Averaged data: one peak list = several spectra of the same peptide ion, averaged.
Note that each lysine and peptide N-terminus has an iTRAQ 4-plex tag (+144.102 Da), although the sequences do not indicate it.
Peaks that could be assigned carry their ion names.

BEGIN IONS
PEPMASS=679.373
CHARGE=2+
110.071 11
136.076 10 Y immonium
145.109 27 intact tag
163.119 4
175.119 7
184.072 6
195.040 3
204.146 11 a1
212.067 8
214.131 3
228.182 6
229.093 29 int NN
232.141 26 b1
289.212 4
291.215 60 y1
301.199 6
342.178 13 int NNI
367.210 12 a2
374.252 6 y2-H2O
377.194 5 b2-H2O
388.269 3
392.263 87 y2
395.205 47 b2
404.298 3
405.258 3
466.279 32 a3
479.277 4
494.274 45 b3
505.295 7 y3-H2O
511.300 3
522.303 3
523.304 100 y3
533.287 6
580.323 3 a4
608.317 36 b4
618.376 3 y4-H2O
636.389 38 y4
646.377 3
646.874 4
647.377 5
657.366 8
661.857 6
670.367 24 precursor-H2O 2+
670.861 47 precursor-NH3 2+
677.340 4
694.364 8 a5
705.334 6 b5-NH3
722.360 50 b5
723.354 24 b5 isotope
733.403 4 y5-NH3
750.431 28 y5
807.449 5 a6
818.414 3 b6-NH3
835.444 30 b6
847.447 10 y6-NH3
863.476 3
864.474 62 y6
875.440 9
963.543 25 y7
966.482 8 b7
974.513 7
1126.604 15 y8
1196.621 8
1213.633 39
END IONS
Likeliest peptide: SYVNNIMTK (confidence 99%)
Modifications: only the fixed ones
Theoretical neutral mass: 1356.7315 Da

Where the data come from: Sample species: Plasmodium falciparum. MS2 fragmentation method: HCD.